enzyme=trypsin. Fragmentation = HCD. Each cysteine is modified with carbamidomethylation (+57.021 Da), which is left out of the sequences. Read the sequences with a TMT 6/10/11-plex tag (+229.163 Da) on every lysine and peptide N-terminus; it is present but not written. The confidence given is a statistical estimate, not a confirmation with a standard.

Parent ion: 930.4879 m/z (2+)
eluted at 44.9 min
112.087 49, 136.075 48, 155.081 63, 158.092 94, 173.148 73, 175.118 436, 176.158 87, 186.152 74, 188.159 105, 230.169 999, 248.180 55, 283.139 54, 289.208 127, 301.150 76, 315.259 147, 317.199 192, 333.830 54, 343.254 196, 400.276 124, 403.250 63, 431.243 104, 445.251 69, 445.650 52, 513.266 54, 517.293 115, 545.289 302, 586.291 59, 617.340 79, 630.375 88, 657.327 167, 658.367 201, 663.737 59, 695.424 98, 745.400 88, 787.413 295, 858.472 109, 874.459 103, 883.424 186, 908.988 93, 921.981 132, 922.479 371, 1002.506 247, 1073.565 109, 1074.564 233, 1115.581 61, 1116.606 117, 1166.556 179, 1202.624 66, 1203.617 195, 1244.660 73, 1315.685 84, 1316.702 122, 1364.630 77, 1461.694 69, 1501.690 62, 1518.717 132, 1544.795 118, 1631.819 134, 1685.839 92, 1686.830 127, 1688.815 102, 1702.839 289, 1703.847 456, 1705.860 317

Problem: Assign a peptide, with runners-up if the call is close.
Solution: SNNLESQLQATQAAR
P(correct): 0.99

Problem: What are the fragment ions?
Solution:
  112.087 immonium R-NH3
  158.092 y1-NH3+
  175.118 y1+
  230.169 cleaved tag
  283.139 internal-QAT-H2O
  289.208 a1+
  301.150 internal-QAT
  317.199 b1+
  403.250 a2+
  431.243 b2+
  445.251 y4+
  517.293 a3+
  545.289 b3+
  617.340 y6+
  630.375 a4+
  658.367 b4+
  745.400 y7+
  787.413 b5+
  858.472 y8+
  874.459 b6+
  921.981 parent-NH3++
  1002.506 b7+
  1073.565 y10+
  1115.581 b8+
  1202.624 y11+
  1315.685 y12+
  1685.839 b14+
  1686.830 b14+ isotope

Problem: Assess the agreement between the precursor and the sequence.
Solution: The expected m/z is 930.4923, making the error -4.7 ppm.